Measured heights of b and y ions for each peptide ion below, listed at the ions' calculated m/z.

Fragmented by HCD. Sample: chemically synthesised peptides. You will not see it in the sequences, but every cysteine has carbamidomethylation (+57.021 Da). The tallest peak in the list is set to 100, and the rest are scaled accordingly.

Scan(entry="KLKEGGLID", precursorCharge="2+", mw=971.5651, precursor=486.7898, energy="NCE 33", data=[
    (134.045, 10, "y(1)"),
    (242.186, 6, "b(2)"),
    (247.129, 21, "y(2)"),
    (363.729, 11, "b(7)^2+"),
    (370.281, 4, "b(3)"),
    (420.271, 5, "b(8)^2+"),
    (499.324, 2, "b(4)"),
    (556.345, 2, "b(5)"),
    (613.367, 8, "b(6)"),
    (726.451, 100, "b(7)"),
    (731.393, 9, "y(7)"),
    (839.535, 5, "b(8)"),
    (844.477, 8, "y(8)")
])

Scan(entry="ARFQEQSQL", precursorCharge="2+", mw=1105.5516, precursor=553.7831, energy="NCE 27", data=[
    (132.102, 16, "y(1)"),
    (228.146, 11, "b(2)"),
    (260.160, 14, "y(2)"),
    (316.661, 10, "b(5)^2+"),
    (347.193, 12, "y(3)"),
    (375.214, 5, "b(3)"),
    (380.690, 28, "b(6)^2+"),
    (424.206, 36, "b(7)^2+"),
    (475.251, 4, "y(4)"),
    (488.236, 10, "b(8)^2+"),
    (503.272, 39, "b(4)"),
    (632.315, 48, "b(5)"),
    (760.374, 100, "b(6)"),
    (847.406, 57, "b(7)"),
    (879.421, 2, "y(7)"),
    (975.464, 43, "b(8)")
])

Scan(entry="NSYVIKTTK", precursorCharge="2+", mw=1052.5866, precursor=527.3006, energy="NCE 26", data=[
    (147.113, 14, "y(1)"),
    (202.082, 52, "b(2)"),
    (248.160, 6, "y(2)"),
    (345.231, 2, "y(6)^2+"),
    (349.208, 19, "y(3)"),
    (365.146, 49, "b(3)"),
    (426.763, 45, "y(7)^2+"),
    (464.214, 23, "b(4)"),
    (470.279, 60, "y(8)^2+"),
    (477.303, 25, "y(4)"),
    (577.298, 6, "b(5)"),
    (590.387, 74, "y(5)"),
    (689.456, 99, "y(6)"),
    (806.441, 3, "b(7)"),
    (852.519, 100, "y(7)"),
    (907.488, 3, "b(8)"),
    (939.551, 15, "y(8)")
])

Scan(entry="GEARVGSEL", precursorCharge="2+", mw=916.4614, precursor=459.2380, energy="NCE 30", data=[
    (132.102, 56, "y(1)"),
    (187.071, 25, "b(2)"),
    (258.108, 2, "b(3)"),
    (261.145, 2, "y(2)"),
    (329.169, 2, "b(7)^2+"),
    (348.177, 1, "y(3)"),
    (393.691, 3, "b(8)^2+"),
    (414.210, 19, "b(4)"),
    (504.266, 2, "y(5)"),
    (513.278, 11, "b(5)"),
    (570.299, 16, "b(6)"),
    (657.331, 35, "b(7)"),
    (660.367, 10, "y(6)"),
    (731.405, 54, "y(7)"),
    (786.374, 100, "b(8)")
])

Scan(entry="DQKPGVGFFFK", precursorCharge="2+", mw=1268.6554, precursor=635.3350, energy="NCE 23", data=[
    (147.113, 5, "y(1)"),
    (244.093, 36, "b(2)"),
    (294.181, 5, "y(2)"),
    (372.188, 12, "b(3)"),
    (441.250, 3, "y(3)"),
    (449.745, 1, "y(8)^2+"),
    (469.241, 1, "b(4)"),
    (513.792, 28, "y(9)^2+"),
    (577.821, 50, "y(10)^2+"),
    (625.330, 3, "b(6)"),
    (645.340, 6, "y(5)"),
    (801.429, 4, "y(7)"),
    (829.420, 2, "b(8)"),
    (898.482, 100, "y(8)"),
    (976.489, 2, "b(9)"),
    (1026.577, 9, "y(9)"),
    (1123.557, 3, "b(10)")
])

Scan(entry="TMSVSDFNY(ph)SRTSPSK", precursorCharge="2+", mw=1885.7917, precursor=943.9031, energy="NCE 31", data=[
    (147.113, 18, "y(1)"),
    (233.095, 57, "b(2)"),
    (320.127, 62, "b(3)"),
    (331.198, 66, "y(3)"),
    (633.779, 33, "y(10)^2+"),
    (691.293, 12, "y(11)^2+"),
    (734.809, 94, "y(12)^2+"),
    (762.410, 19, "y(7)"),
    (784.343, 31, "y(13)^2+"),
    (827.859, 88, "y(14)^2+"),
    (893.379, 11, "y(15)^2+"),
    (1005.440, 14, "y(8)"),
    (1119.483, 78, "y(9)"),
    (1266.551, 65, "y(10)"),
    (1381.578, 44, "y(11)"),
    (1468.610, 100, "y(12)"),
    (1469.577, 16, "b(12)"),
    (1654.711, 16, "y(14)")
])

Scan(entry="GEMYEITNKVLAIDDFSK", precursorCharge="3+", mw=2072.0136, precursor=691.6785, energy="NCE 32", data=[
    (147.113, 17, "y(1)"),
    (187.071, 63, "b(2)"),
    (234.145, 31, "y(2)"),
    (318.112, 27, "b(3)"),
    (381.213, 32, "y(3)"),
    (454.740, 3, "y(8)^2+"),
    (481.175, 5, "b(4)"),
    (496.240, 25, "y(4)"),
    (533.747, 3, "b(9)^2+"),
    (568.322, 7, "y(10)^2+"),
    (610.218, 11, "b(5)"),
    (611.267, 49, "y(5)"),
    (625.343, 7, "y(11)^2+"),
    (675.867, 11, "y(12)^2+"),
    (723.302, 8, "b(6)"),
    (724.351, 54, "y(6)"),
    (732.409, 20, "y(13)^2+"),
    (795.388, 100, "y(7)"),
    (796.930, 25, "y(14)^2+"),
    (824.349, 4, "b(7)"),
    (878.462, 37, "y(15)^2+"),
    (908.472, 87, "y(8)"),
    (943.982, 20, "y(16)^2+"),
    (1007.541, 27, "y(9)"),
    (1066.487, 9, "b(9)"),
    (1135.636, 7, "y(10)"),
    (1165.556, 23, "b(10)"),
    (1249.679, 6, "y(11)"),
    (1350.726, 10, "y(12)")
])

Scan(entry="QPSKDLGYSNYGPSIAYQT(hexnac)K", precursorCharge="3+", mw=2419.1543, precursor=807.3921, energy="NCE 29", data=[
    (147.113, 25, "y(1)"),
    (226.119, 11, "b(2)"),
    (441.246, 7, "b(4)"),
    (451.240, 5, "y(2)"),
    (555.787, 5, "y(8)^2+"),
    (556.273, 12, "b(5)"),
    (669.357, 14, "b(6)"),
    (726.378, 5, "b(7)"),
    (742.362, 21, "y(4)"),
    (813.399, 28, "y(5)"),
    (889.441, 15, "b(8)"),
    (921.439, 4, "b(17)^2+"),
    (926.483, 4, "y(6)"),
    (976.473, 25, "b(9)"),
    (985.468, 5, "b(18)^2+"),
    (1090.516, 15, "b(10)"),
    (1110.568, 100, "y(8)"),
    (1167.589, 33, "y(9)"),
    (1253.580, 13, "b(11)"),
    (1310.601, 16, "b(12)"),
    (1330.652, 14, "y(10)")
])

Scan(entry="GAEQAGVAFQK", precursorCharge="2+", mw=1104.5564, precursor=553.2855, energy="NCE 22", data=[
    (129.066, 23, "b(2)"),
    (147.113, 14, "y(1)"),
    (258.108, 38, "b(3)"),
    (275.171, 13, "y(2)"),
    (386.167, 19, "b(4)"),
    (422.240, 23, "y(3)"),
    (424.735, 14, "y(8)^2+"),
    (457.204, 38, "b(5)"),
    (489.256, 30, "y(9)^2+"),
    (493.277, 61, "y(4)"),
    (514.226, 6, "b(6)"),
    (524.775, 3, "y(10)^2+"),
    (592.345, 11, "y(5)"),
    (613.294, 18, "b(7)"),
    (649.367, 100, "y(6)"),
    (684.331, 10, "b(8)"),
    (720.404, 63, "y(7)"),
    (848.462, 27, "y(8)"),
    (959.458, 8, "b(10)"),
    (977.505, 6, "y(9)")
])

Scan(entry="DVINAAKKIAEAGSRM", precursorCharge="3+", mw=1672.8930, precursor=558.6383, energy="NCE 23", data=[
    (150.058, 21, "y(1)"),
    (215.103, 49, "b(2)"),
    (328.187, 20, "b(3)"),
    (393.191, 4, "y(3)"),
    (417.711, 8, "y(8)^2+"),
    (442.230, 4, "b(4)"),
    (450.213, 42, "y(4)"),
    (477.293, 36, "b(9)^2+"),
    (481.758, 9, "y(9)^2+"),
    (512.811, 27, "b(10)^2+"),
    (513.267, 8, "b(5)"),
    (521.250, 40, "y(5)"),
    (545.805, 11, "y(10)^2+"),
    (577.332, 18, "b(11)^2+"),
    (581.324, 29, "y(11)^2+"),
    (584.304, 4, "b(6)"),
    (612.851, 24, "b(12)^2+"),
    (616.843, 31, "y(12)^2+"),
    (650.293, 40, "y(6)"),
    (673.864, 100, "y(13)^2+"),
    (721.330, 39, "y(7)"),
    (730.406, 73, "y(14)^2+"),
    (834.414, 4, "y(8)"),
    (840.494, 9, "b(8)")
])

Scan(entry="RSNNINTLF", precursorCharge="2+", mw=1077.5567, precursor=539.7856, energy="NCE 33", data=[
    (166.086, 33, "y(1)"),
    (236.617, 4, "b(4)^2+"),
    (279.170, 14, "y(2)"),
    (293.159, 10, "b(5)^2+"),
    (350.180, 5, "b(6)^2+"),
    (358.183, 4, "b(3)"),
    (400.704, 39, "b(7)^2+"),
    (472.226, 55, "b(4)"),
    (585.310, 61, "b(5)"),
    (699.353, 55, "b(6)"),
    (800.401, 100, "b(7)"),
    (913.485, 23, "b(8)")
])